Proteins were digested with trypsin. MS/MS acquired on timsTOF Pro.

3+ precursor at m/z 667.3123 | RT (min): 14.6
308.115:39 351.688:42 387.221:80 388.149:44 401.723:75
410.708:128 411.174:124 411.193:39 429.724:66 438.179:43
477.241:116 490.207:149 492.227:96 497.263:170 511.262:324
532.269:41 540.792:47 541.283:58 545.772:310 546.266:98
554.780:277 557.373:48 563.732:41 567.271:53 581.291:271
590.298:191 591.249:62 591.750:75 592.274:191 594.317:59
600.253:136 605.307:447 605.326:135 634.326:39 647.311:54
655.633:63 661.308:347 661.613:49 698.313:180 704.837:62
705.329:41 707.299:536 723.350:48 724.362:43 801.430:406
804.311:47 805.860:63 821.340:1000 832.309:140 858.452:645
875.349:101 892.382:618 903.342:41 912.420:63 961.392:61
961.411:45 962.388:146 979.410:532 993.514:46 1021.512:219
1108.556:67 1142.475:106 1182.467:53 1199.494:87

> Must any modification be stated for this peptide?
None.

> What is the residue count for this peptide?
Number of residues: 18.

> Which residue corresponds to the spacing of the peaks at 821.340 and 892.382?
The step is 71.042; alanine (A) has residue mass 71.037 and matches it.

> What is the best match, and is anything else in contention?
GYRDIPVGYSANDDSNTR [secure]

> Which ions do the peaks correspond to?
351.69 is b6 2+ | 388.15 is internal SAND | 411.17 is y7 2+ | 429.72 is b8 2+ | 438.18 is y8-NH3 2+ | 477.24 is y4 | 490.21 is y9 2+ | 492.23 is b4 | 511.26 is b9 2+ | 545.77 is b10-H2O 2+ | 546.27 is b10-NH3 2+ | 554.78 is b10 2+ | 581.29 is b11-H2O 2+ | 590.30 is b11 2+ | 591.25 is y11-H2O 2+ | 591.75 is y11-H2O 2+ isotope | 592.27 is y5 | 600.25 is y11 2+ | 605.31 is b5 | 647.31 is b12 2+ | 661.31 is precursor-H2O 3+ | 698.31 is y13 2+ | 704.84 is b13 2+ | 707.30 is y6 | 801.43 is b7 | 804.31 is y7-NH3 | 805.86 is b15 2+ | 821.34 is y7 | 858.45 is b8 | 875.35 is y8-NH3 | 892.38 is y8 | 961.39 is y9-H2O | 962.39 is y9-NH3 | 979.41 is y9 | 993.51 is a9 | 1021.51 is b9 | 1108.56 is b10 | 1142.48 is y10 | 1182.47 is y11-NH3 | 1199.49 is y11